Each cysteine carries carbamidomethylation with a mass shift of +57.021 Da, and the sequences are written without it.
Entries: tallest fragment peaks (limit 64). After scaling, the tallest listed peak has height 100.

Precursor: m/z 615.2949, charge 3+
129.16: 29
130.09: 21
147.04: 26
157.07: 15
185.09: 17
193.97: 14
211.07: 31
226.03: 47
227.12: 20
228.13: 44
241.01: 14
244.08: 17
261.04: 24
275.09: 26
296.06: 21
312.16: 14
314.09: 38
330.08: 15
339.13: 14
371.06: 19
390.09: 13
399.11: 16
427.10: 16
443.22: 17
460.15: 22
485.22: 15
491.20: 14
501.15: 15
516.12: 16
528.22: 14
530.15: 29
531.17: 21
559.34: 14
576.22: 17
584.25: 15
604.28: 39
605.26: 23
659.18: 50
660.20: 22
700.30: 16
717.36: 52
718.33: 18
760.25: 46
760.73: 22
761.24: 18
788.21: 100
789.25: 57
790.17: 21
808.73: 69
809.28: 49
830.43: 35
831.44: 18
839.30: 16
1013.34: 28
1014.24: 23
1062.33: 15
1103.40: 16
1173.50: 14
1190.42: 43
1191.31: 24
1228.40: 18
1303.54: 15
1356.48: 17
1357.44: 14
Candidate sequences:
  VQPSELSTYEDLAQNK with a sodium ion in place of a proton (+21.982 Da); the site is not settled, probability 0.90
From protein: Extracellular solute-binding protein, family 1 (Tery_3377, Q10Z45); Protein's organism: Trichodesmium erythraeum; Measured neutral mass: 1842.863 Da
Annotated peaks:
  147.04 y1+
  261.04 y2+
  460.15 y4+
  839.30 y7+
  1103.40 y9+
  1190.42 y10+
  1303.54 y11+
  760.25 y13++
  808.73 y14++
  228.13 b2+
  244.08 y2-NH3+
  443.22 y4-NH3+
  211.07 b2-NH3+
  371.06 y3-H2O+ or b7++
  1191.31 y10+ isotope

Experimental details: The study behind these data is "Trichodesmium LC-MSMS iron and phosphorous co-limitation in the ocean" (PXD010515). The sample derives from Trichodesmium erythraeum IMS101. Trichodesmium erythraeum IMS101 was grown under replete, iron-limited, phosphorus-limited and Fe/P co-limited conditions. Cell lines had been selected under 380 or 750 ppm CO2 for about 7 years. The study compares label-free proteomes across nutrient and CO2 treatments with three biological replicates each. Conditions of this sample: strain: IMS101. The enzyme used for digestion was trypsin. Which instrument? Orbitrap Fusion. Expect fragment mass errors of up to 0.5 m/z.